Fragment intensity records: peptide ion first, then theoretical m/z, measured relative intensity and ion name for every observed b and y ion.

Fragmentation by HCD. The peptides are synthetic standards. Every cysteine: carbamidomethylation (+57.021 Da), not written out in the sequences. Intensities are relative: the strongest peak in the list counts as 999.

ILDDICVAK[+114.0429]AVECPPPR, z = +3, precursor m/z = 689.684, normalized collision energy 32
<175.12, 80> <y1>
<227.18, 290> <b2>
<233.64, 80> <y4²⁺>
<272.17, 80> <y2>
<313.66, 30> <y5²⁺>
<342.20, 80> <b3>
<369.22, 210> <y3>
<457.23, 240> <b4>
<466.28, 999> <y4>
<570.31, 50> <b5>
<584.30, 50> <y9²⁺>
<619.82, 50> <y10²⁺>
<626.31, 539> <y5>
<669.35, 20> <y11²⁺>
<730.34, 40> <b6>
<749.37, 70> <y12²⁺>
<755.35, 759> <y6>
<805.91, 30> <y13²⁺>
<829.41, 40> <b7>
<854.42, 509> <y7>
<900.45, 40> <b8>
<920.94, 30> <y15²⁺>
<925.46, 859> <y8>
<1167.59, 280> <y9>
<1238.63, 509> <y10>
<1337.70, 140> <y11>
<1497.73, 80> <y12>

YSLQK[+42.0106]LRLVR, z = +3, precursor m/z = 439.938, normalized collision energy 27
<175.12, 20> <y1>
<251.10, 60> <b2>
<328.73, 20> <y5²⁺>
<413.78, 90> <y6²⁺>
<477.81, 260> <y7²⁺>
<534.36, 629> <y8²⁺>
<577.87, 999> <y9²⁺>

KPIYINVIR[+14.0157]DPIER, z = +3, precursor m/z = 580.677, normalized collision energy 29
<175.12, 60> <y1>
<226.15, 40> <b2>
<339.24, 40> <b3>
<514.30, 280> <y4>
<563.32, 40> <y9²⁺>
<613.87, 70> <b10²⁺>
<619.86, 80> <y10²⁺>
<701.40, 370> <y11²⁺>
<757.94, 300> <y12²⁺>
<783.46, 30> <b13²⁺>
<806.46, 999> <y13²⁺>

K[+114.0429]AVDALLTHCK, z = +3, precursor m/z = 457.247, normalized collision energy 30
<147.11, 50> <y1>
<222.60, 50> <y3²⁺>
<273.13, 180> <y4²⁺>
<300.16, 40> <b5²⁺>
<307.14, 500> <y2>
<314.18, 90> <b2>
<329.67, 200> <y5²⁺>
<386.21, 60> <y6²⁺>
<413.25, 100> <b3>
<421.73, 80> <y7²⁺>
<444.20, 450> <y3>
<479.24, 90> <y8²⁺>
<528.28, 140> <b4>
<528.78, 170> <y9²⁺>
<545.25, 999> <y4>
<564.30, 140> <y10²⁺>
<599.31, 509> <b5>
<658.33, 669> <y5>
<712.40, 300> <b6>
<771.42, 100> <y6>
<825.48, 20> <b7>
<842.46, 60> <y7>
<957.48, 90> <y8>
<1056.55, 30> <y9>
<1127.59, 20> <y10>

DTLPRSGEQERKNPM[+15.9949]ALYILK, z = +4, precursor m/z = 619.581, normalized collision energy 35
<147.11, 999> <y1>
<187.14, 140> <y3²⁺>
<217.08, 380> <b2>
<260.20, 500> <y2>
<373.28, 80> <y3>
<482.78, 170> <y8²⁺>
<504.59, 20> <b13³⁺>
<536.34, 90> <y4>
<536.94, 20> <b14³⁺>
<540.64, 20> <y13³⁺>
<585.95, 50> <b15³⁺>
<602.66, 30> <y15³⁺>
<609.63, 90> <b16³⁺>
<635.31, 20> <b11²⁺>
<647.33, 170> <b17³⁺>
<649.43, 40> <y5>
<670.35, 20> <b6>
<683.70, 10> <y17³⁺>
<699.36, 80> <b12²⁺>
<701.68, 160> <b18³⁺>
<716.05, 290> <y18³⁺>
<720.47, 80> <y6>
<727.37, 10> <b7>
<739.38, 40> <b19³⁺>
<746.42, 10> <y12²⁺>
<753.75, 100> <y19³⁺>
<756.38, 200> <b13²⁺>
<787.43, 10> <y20³⁺>
<856.42, 40> <b8>
<867.50, 10> <y7>
<878.43, 20> <b15²⁺>
<903.48, 10> <y15²⁺>
<913.94, 30> <b16²⁺>
<964.55, 10> <y8>
<970.49, 50> <b17²⁺>
<1052.02, 100> <b18²⁺>
<1108.56, 30> <b19²⁺>

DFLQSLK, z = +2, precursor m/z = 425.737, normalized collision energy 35
<147.11, 317> <y1>
<260.20, 244> <y2>
<263.10, 317> <b2>
<347.23, 560> <y3>
<475.29, 341> <y4>
<588.37, 999> <y5>
<735.44, 24> <y6>